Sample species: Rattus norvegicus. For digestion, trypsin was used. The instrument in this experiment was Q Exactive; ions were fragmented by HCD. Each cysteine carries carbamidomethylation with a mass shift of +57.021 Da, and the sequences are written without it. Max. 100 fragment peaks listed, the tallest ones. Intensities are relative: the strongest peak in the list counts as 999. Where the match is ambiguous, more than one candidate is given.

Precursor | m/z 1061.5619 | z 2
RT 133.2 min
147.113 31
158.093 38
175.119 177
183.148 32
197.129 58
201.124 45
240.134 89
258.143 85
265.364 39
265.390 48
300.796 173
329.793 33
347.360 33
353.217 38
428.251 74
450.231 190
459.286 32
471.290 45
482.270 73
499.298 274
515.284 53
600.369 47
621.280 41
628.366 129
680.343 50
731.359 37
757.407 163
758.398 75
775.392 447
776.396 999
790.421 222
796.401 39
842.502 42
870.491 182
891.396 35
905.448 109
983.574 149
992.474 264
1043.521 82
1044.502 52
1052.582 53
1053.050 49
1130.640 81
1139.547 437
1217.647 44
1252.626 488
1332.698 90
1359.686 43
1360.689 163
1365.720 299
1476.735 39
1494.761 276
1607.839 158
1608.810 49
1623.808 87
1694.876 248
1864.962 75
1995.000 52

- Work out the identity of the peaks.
  y1: 175.119
y4: 499.298
y6: 790.421
y7: 905.448
y8: 992.474
y9: 1139.547
y10: 1252.626
y11: 1365.720
y12: 1494.761
y13: 1607.839
y14: 1694.876
y16: 1864.962
b2: 258.143
b4: 428.251
b5: 515.284
b6: 628.366
b7: 757.407
b8: 870.491
b9: 983.574
b10: 1130.640
b12: 1332.698
b14: 1623.808
y1-17: 158.093
y4-17: 482.270
y12-18: 1476.735
b2-18: 240.134
a6: 600.369
a8: 842.502
parent-17^2+: 1053.050
internal-LS: 201.124

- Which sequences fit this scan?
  {"KEGLSLEILFSDQYPQVR": "99%"}

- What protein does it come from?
  Lysoplasmalogenase TMEM86B (Tmem86b, A0ABK0LUH4), residues 5 to 22.

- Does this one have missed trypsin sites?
  1 (after K1).

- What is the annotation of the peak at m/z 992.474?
  That peak, m/z 992.474, is y8: the last 8 residues (SDQYPQVR), charge 1+.